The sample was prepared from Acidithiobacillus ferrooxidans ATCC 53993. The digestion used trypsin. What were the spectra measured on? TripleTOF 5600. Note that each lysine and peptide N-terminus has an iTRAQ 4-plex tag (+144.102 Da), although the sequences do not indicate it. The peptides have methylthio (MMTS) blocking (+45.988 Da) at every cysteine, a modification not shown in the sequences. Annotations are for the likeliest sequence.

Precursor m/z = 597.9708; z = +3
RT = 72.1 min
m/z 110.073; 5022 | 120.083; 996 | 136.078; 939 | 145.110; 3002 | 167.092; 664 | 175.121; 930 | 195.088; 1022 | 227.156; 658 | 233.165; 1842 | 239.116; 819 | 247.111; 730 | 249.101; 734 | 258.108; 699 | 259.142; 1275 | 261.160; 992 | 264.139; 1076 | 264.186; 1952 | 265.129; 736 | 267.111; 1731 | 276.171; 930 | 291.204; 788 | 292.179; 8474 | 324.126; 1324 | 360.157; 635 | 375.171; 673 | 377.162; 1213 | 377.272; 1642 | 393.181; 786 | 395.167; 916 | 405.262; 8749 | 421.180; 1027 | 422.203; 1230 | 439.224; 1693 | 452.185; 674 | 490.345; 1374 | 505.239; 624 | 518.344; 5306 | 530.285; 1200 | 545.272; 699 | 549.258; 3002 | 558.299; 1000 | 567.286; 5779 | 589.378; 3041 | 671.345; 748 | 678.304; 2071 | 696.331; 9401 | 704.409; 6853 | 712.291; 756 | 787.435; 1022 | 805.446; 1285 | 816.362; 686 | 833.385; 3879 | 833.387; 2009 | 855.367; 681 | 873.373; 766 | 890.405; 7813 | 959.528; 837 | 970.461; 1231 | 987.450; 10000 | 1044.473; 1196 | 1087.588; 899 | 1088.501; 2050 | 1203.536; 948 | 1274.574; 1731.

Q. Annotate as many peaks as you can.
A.
- 987.450: y8
- 696.331: y5
- 405.262: b2
- 292.179: b1
- 890.405: y7
- 704.409: b5
- 567.286: y4
- 518.344: b3
- 110.073: immonium H
- 589.378: b4
- 145.110: tag ion
- 1088.501: y9
- 833.387: y6
- 264.186: a1
- 1274.574: y11
- 439.224: y3
- 377.272: a2
- 490.345: a3
- 324.126: int. GHE
- 805.446: b6
- 259.142: y2-NH3
- 422.203: y3-NH3
- 421.180: int. PGHE
- 195.088: int. GH
- 787.435: b6-H2O
- 120.083: immonium F
- 1203.536: y10
- 136.078: immonium Y
- 175.121: y1
- 276.171: y2
- 395.167: int. HEQ
- 959.528: b8
- 873.373: y7-NH3
- 258.108: int. EQ
- 816.362: y6-NH3
- 452.185: int. GHEQ
- 167.092: int. GH-CO

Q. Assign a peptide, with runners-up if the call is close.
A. FIIADTPGHEQYTR, confident

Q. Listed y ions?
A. y1, y2, y3, y4, y5, y6, y7, y8, y9, y10 and y11.

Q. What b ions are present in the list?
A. b1, b2, b3, b4, b5, b6 and b8.

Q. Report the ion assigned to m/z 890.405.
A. Peak m/z 890.405 -> y7: the last 7 residues (GHEQYTR), charge 1+.